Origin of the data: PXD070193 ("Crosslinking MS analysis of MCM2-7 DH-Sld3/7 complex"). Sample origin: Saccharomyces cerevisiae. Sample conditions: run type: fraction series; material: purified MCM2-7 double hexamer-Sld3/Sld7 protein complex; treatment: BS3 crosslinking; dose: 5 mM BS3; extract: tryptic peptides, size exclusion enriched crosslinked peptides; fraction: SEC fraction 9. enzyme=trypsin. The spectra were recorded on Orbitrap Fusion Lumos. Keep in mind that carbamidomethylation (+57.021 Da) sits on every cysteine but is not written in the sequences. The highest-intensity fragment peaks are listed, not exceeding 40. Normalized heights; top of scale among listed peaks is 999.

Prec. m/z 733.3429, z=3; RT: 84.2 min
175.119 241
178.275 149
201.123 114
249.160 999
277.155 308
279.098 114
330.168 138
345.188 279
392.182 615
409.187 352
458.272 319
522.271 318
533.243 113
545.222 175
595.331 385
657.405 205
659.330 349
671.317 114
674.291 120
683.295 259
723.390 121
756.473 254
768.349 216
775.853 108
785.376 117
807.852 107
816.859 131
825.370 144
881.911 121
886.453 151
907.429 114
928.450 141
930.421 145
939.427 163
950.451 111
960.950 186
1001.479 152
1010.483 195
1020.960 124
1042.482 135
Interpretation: IYDLNTIYIDYQHLSM(+15.99)R and an aluminium ion in place of three protons (+23.958 Da), position not fixed by the fragments (probable)
Species: Saccharomyces cerevisiae | Neutral mass: 2197.007 Da
Fragment annotation: 175.119 (y1), 201.123 (internal-LS), 249.160 (a2), 277.155 (b2), 279.098 (internal-YD), 330.168 (y5 2+), 345.188 (y3-CH4SO), 392.182 (b3), 409.187 (y3), 458.272 (y4-CH4SO), 522.271 (y4), 545.222 (y8 2+), 595.331 (y5-CH4SO), 659.330 (y5), 674.291 (y10-H2O 2+), 683.295 (y10 2+), 723.390 (y6-CH4SO), 886.453 (y7-CH4SO), 930.421 (b15-NH3 2+), 950.451 (y7)